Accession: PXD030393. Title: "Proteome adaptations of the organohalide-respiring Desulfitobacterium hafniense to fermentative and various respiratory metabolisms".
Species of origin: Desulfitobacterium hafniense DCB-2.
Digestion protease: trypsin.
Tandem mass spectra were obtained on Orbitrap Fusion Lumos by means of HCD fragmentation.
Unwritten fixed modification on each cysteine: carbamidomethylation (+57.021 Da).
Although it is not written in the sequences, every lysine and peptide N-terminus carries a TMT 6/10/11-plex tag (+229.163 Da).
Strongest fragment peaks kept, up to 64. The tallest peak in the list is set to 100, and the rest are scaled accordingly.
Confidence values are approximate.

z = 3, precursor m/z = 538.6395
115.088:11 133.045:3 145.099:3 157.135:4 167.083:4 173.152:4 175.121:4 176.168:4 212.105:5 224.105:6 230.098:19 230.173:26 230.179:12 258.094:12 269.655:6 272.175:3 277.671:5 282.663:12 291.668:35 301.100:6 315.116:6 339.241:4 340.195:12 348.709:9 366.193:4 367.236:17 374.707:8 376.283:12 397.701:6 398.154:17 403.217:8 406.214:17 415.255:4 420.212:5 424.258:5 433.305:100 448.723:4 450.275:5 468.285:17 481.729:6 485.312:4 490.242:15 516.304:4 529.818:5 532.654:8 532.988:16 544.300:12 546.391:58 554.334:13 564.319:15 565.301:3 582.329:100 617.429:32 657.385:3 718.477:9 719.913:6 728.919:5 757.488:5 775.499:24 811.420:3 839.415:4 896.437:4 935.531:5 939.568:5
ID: HTNPCGTALGK
How sure: 0.99
PTMs: only the fixed ones
Neutral mass: 1612.897 Da
Annotated peaks: 133.045 -> imm. C(cam), 212.105 -> NP internal, 230.098 -> PC-CO internal, 230.173 -> tag ion, 258.094 -> PC internal, 282.663 -> b3-H2O++, 291.668 -> b3++, 315.116 -> PCG internal, 339.241 -> a1, 340.195 -> b4++, 367.236 -> b1, 376.283 -> y1, 420.212 -> b5++, 433.305 -> y2, 448.723 -> b6++, 450.275 -> b2-H2O, 468.285 -> b2, 490.242 -> b7-H2O++, 546.391 -> y3, 554.334 -> a3, 564.319 -> b3-H2O, 565.301 -> b3-NH3, 582.329 -> b3, 617.429 -> y4, 718.477 -> y5, 757.488 -> y6-H2O, 775.499 -> y6, 811.420 -> a5, 839.415 -> b5, 896.437 -> b6, 935.531 -> y7